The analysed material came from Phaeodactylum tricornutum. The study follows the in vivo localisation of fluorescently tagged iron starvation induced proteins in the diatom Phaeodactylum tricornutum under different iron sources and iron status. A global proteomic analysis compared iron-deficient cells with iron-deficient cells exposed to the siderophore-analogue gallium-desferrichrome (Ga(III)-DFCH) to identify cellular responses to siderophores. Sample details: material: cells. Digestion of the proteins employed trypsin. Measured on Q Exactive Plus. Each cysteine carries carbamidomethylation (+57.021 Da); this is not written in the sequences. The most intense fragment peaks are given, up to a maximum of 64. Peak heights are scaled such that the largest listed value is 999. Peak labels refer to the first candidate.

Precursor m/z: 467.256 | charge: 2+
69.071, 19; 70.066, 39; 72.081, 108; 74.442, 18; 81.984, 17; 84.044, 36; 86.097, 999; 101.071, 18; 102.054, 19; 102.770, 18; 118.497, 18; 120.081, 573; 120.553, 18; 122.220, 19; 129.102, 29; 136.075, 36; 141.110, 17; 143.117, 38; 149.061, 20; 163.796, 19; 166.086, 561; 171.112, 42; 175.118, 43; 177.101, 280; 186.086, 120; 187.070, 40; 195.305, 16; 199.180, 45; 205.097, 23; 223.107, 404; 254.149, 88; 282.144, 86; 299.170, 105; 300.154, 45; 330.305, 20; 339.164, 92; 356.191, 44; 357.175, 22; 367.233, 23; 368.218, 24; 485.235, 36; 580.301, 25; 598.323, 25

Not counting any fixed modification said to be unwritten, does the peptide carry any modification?
The answer is no.

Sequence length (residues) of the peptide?
The peptide is 9 residues long.

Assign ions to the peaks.
Imm-L/I 86.097
Imm-F 120.081
y1 166.086
y2 223.107
int. GQ 186.086
int. LGQ 299.170
b4-18 339.164
b3-18 282.144
b3 300.154
int. GLGQ 356.191
int. GL 171.112
b2 187.070
int. GL-28 143.117
b5 485.235
Imm-E-18 84.044
b6-18 580.301
b6 598.323
y2-18 205.097
b4 357.175
a1 102.054
Imm-Q 101.071

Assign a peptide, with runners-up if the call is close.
{"EGLGQIIGF": 0.99}